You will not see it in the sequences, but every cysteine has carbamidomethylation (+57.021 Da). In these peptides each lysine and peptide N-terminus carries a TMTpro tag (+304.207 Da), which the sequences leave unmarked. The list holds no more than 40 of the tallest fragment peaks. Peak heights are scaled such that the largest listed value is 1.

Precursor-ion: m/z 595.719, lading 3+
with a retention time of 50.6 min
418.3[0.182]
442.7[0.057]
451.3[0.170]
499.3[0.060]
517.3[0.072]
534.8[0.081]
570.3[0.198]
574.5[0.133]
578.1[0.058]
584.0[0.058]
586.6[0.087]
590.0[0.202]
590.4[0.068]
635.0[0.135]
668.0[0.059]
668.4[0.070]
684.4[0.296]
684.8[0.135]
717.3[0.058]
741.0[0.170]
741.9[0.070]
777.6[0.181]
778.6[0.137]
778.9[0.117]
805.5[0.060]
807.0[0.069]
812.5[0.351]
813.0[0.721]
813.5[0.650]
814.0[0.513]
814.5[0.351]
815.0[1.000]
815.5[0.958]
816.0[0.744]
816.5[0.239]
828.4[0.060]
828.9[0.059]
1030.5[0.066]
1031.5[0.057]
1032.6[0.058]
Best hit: IVEAANKK
Estimated probability: 0.90
Calculated monoisotopic mass: 1784.1342 Da | Intensity explained: 16% | Bond coverage: 5 of 7 | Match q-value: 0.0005 | Protein's organism: Homo sapiens | Precursor neutral mass: 1784.135 Da | Order not shown by the fragments: A5-K7
Fragment ions:
  418.3 b1
  451.3 y1
  517.3 b2
  534.8 y4(2+)
  570.3 y5(2+)
  590.0 precursor-H2O(3+)
  635.0 y6(2+)
  668.0 b7(2+)
  684.4 y7(2+)
  717.3 b4

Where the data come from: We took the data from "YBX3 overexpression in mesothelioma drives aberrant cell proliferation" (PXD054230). Sample source (organism): Homo sapiens. Sample details: material: cultured cells; mixed conditions: mesothelioma patient-derived cell lines 7T, 8T, 13T and healthy primary control cells. Enzymatic digestion was performed using trypsin. These are CID spectra acquired on Orbitrap Fusion Lumos. Fragments were measured at unit resolution, so match them within 0.5 m/z.